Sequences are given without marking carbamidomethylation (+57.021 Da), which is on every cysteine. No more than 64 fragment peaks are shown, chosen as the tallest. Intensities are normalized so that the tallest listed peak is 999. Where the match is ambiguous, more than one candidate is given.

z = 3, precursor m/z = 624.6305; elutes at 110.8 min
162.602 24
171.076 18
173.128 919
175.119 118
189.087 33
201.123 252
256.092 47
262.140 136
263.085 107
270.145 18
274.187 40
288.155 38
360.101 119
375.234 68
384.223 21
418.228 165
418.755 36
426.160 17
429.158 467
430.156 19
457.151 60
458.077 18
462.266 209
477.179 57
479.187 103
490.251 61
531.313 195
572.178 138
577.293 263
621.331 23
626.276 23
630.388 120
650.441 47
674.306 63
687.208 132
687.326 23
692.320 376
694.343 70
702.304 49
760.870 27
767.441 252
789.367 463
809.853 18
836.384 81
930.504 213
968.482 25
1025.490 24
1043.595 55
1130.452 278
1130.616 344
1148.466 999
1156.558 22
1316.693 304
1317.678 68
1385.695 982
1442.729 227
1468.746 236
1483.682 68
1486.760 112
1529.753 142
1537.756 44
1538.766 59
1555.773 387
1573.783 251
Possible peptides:
1. SLSTS(ph)GESLYHVLGVDK, probability 0.60
2. SLST(ph)SGESLYHVLGVDK, probability 0.20
3. SLSTSGES(ph)LYHVLGVDK, probability 0.10
4. SLS(ph)TSGESLYHVLGVDK, probability 0.05
Annotated peaks, taking the likeliest candidate:
y_2: 262.140
y_4: 418.228
y_5: 531.313
y_6: 630.388
y_7: 767.441
y_7^2+: 384.223
y_8: 930.504
y_9: 1043.595
y_10: 1130.616
y_12: 1316.693
y_13: 1483.682
y_15^2+: 836.384
b_2: 201.123
b_3: 288.155
y_11-18^2+: 621.331
y_13-98: 1385.695
y_14-98: 1486.760
y_15-98: 1573.783
b_3-18: 270.145
a_2: 173.128
internal-ST-18: 171.076
internal-ST: 189.087

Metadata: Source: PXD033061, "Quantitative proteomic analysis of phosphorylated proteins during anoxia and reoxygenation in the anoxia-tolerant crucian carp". Taxon: Carassius carassius. The sample: material: brain; extract: phosphopeptides (TiO2 enrichment). Proteolytic enzyme: trypsin. MS instrument: Q Exactive.